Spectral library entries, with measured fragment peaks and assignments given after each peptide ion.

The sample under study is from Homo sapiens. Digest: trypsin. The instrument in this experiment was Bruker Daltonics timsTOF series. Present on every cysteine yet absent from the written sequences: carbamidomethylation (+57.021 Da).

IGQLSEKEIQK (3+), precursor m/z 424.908
258.1490,9
275.1673,8 <y2>
299.1670,6 <b3>
328.1617,13
350.6723,6
353.1900,7
354.1075,11
377.6431,6
378.2098,7
380.2283,7
392.2083,8
419.1793,9
420.5271,8
422.2101,6
428.2173,8
431.2362,26 <y7²⁺>
442.1862,8
444.2437,10
451.2523,8
458.2558,6 <int LSEK>
464.2460,16
481.2161,7
487.7771,14 <y8²⁺>
500.1640,6
508.5899,10
527.9277,14
528.2804,12
528.7700,15
533.2670,8
534.7654,7
534.7906,6
542.8033,9 <y9-H2O²⁺>
545.3060,8
551.8073,9 <y9²⁺>
555.2036,8
557.2659,7
557.2917,7
562.3109,7
563.2913,16
571.3115,9 <y10-H2O²⁺>
571.8066,18 <y10-NH3²⁺>
580.3148,100 <y10²⁺>
587.3022,30
636.2713,7
637.2821,7
638.3174,6
645.3880,35 <y5>
680.3124,6
688.3369,7
700.3892,9
717.4103,9
774.4313,30 <y6>
822.3901,6
826.4314,7
828.4398,15
844.4160,6
844.4341,7 <y7-NH3>
861.4638,62 <y7>
868.4446,17 <b8-NH3>
959.5300,6
974.5496,10 <y8>
975.5363,8
976.5444,10
1013.5182,12
Assignment confidence: 99%

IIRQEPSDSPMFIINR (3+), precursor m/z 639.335
261.1529,6
302.9180,7
320.6910,5 <b5²⁺>
332.6922,7
351.6566,5
369.2154,7 <b6²⁺>
383.2707,5 <b3>
387.1463,25 <int PSDS>
397.2219,5 <y6²⁺>
402.2406,22 <y3>
445.7446,59 <y7²⁺>
446.7934,5
461.2571,7
470.2406,13 <b8²⁺>
489.7781,5
491.2397,10
491.2521,5
504.7526,17 <b9-H2O²⁺>
513.7584,42 <b9²⁺>
515.3265,32 <y4>
523.2754,5
527.2800,6
544.7856,5
553.2862,9 <b10-H2O²⁺>
553.7767,10 <b10-NH3²⁺>
554.2769,12 <b10-NH3²⁺+i>
556.7693,5
562.7902,15
571.7645,8
572.5810,6
577.2714,5
596.7727,7
601.2629,9
610.3206,5
612.3771,6
625.6219,6
628.3106,10
629.8121,6 <y11-H2O²⁺>
633.3298,9 <precursor-H2O³⁺>
635.0452,9
641.3699,18
662.3932,100 <y5>
679.3451,5
687.8912,8
701.3450,7 <b12²⁺>
701.8412,12
702.3447,12
734.3134,6
734.8837,8
758.8828,5
772.3562,6
793.4326,46 <y6>
800.3398,8
806.4610,7 <b7-H2O>
824.4460,6 <b7>
826.3948,10
843.0351,9
845.4162,9 <y14²⁺>
890.4854,60 <y7>
939.4849,12 <b8>
977.5073,16 <y8>
1008.4940,6 <b9-H2O>
1009.5145,8
1026.5165,45 <b9>
Assignment confidence: 99%

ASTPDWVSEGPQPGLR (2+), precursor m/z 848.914
313.1519,8
420.1532,7
442.2755,49 <y4>
498.2242,6
498.2395,9
527.7347,5
530.1185,6
569.2651,7
569.3556,5
570.2359,17
570.3342,6 <y5>
593.2709,5
613.8182,6
627.2369,7
630.3364,6
640.2643,5 <b6-H2O>
655.8423,5
658.2838,7 <b6>
661.3224,5
667.3893,17 <y6>
694.3450,6
699.8143,7
705.3340,6
706.3927,11
706.9204,9
710.8547,5 <y13-NH3²⁺>
719.3327,9
719.3571,100 <y13²⁺>
719.8846,6
721.8097,5
724.4086,47 <y7>
726.4153,12
730.3821,6
739.3359,20 <b7-H2O>
753.2853,5
754.3295,5
757.3456,12 <b7>
758.3499,12
760.8765,25 <y14-H2O²⁺>
761.3736,37 <y14-NH3²⁺>
761.9087,5
769.8778,27 <y14²⁺>
770.3812,43 <y14²⁺+i>
777.3632,6
814.3771,5
815.3560,5
815.4584,7
830.9004,7
831.3992,12
833.9180,6
840.3942,6 <precursor-NH3²⁺>
840.4167,7
840.9164,13
853.4551,15 <y8>
856.4115,7
930.9929,8
940.4810,44 <y9>
956.4171,10
1013.4366,6
1030.4520,8 <b10>
1039.5460,30 <y10>
1040.5337,5
1255.5491,9 <b12>
1319.5441,6
Assignment confidence: 99%